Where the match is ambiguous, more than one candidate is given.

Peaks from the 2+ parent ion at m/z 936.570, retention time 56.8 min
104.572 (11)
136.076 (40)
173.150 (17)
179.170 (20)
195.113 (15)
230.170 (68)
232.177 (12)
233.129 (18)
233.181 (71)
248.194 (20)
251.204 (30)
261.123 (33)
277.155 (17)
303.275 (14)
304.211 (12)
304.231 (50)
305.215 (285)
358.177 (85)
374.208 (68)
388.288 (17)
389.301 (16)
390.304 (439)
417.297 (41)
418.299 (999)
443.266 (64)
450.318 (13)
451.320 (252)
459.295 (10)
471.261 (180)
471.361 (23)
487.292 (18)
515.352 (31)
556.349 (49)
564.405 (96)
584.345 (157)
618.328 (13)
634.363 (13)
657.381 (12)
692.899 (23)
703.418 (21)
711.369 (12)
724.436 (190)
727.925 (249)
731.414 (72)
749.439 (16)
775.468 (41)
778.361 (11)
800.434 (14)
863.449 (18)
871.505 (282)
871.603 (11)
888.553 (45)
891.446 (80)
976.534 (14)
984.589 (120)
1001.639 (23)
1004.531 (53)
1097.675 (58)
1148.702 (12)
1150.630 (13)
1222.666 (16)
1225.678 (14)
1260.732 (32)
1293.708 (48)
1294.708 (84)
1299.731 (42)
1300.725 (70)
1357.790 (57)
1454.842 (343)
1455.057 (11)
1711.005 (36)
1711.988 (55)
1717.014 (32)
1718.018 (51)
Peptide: (+304.21)-LPPYLIFC(+57.02)IK(+304.21), probability 99%
Modified residues: a TMTpro tag on the N-terminus, carbamidomethylation on C8 and a TMTpro tag on K10; Elemental formula: C79[13C]14H148N14[15N]4O19S; Calculated monoisotopic mass: 1871.1240 Da; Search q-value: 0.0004; Species: Homo sapiens; Stretches of unproven order: none
Peak assignments: 136.076: imm(Y); 195.113: int PP; 233.129: int PY-CO; 261.123: int PY; 277.155: int YL; 305.215: cleaved tag; 358.177: int PPY; 374.208: int PYL; 390.304: a1; 418.299: b1; 451.320: y1; 471.261: int PPYL; 487.292: int PYLI; 515.352: b2; 564.405: y2; 584.345: int PPYLI; 634.363: int PYLIF; 724.436: y3; 727.925: y9²⁺; 731.414: int PPYLIF; 775.468: b4; 871.505: y4; 888.553: b5; 984.589: y5; 1001.639: b6; 1097.675: y6; 1148.702: b7; 1260.732: y7; 1357.790: y8; 1454.842: y9

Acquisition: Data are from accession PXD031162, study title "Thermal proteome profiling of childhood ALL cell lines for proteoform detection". The biological source of the sample is Homo sapiens. Recorded for this sample: material: cells; health: childhood B cell precursor acute lymphoblastic leukemia; extract: soluble protein after heat treatment; fraction: 56. The protease here was trypsin. Instrument: Q Exactive HF; fragmentation: HCD.